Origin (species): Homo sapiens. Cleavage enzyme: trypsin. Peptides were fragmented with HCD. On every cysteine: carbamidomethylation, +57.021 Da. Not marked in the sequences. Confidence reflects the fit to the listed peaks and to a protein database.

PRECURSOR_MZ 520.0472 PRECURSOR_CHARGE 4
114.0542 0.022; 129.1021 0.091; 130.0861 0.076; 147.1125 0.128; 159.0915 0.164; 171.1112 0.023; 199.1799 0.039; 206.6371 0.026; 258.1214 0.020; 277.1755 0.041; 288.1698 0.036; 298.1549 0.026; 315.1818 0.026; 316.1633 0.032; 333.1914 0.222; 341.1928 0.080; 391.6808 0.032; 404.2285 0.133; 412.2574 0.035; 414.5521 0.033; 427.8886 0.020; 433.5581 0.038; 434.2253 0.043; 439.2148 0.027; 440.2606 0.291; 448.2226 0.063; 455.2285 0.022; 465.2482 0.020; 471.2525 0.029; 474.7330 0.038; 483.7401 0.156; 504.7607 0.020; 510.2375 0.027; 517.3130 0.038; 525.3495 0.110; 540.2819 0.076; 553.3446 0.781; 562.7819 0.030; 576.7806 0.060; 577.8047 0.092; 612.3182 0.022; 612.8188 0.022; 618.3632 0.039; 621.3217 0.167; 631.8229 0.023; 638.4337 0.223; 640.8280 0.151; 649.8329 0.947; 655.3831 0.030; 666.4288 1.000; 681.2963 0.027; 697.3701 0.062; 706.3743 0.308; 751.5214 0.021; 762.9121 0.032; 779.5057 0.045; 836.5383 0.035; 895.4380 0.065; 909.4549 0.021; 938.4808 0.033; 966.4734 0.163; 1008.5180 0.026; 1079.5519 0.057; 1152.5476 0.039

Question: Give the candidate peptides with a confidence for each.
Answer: (ac)-AARVLIIGSGGREHTLAWK
Chance of being right: 0.99

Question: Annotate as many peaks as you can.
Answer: 114.0542 is b1 | 129.1021 is y1-H2O | 130.0861 is y1-NH3 | 147.1125 is y1 | 159.0915 is imm(W) | 171.1112 is int. IG | 258.1214 is int. AW | 277.1755 is b5^2 | 315.1818 is y2-H2O | 316.1633 is y2-NH3 | 333.1914 is y2 | 341.1928 is b3 | 404.2285 is y3 | 414.5521 is y11^3 | 433.5581 is y12^3 | 434.2253 is y7-NH3^2 | 440.2606 is b4 | 471.2525 is y13^3 | 517.3130 is y4 | 525.3495 is a5 | 553.3446 is b5 | 577.8047 is y10^2 | 612.3182 is y11-H2O^2 | 612.8188 is y11-H2O^2 isotope | 618.3632 is y5 | 621.3217 is y11^2 | 638.4337 is a6 | 640.8280 is y12-H2O^2 | 649.8329 is y12^2 | 655.3831 is y18^3 | 666.4288 is b6 | 697.3701 is y13-H2O^2 | 706.3743 is y13^2 | 751.5214 is a7 | 762.9121 is y14^2 | 779.5057 is b7 | 836.5383 is b8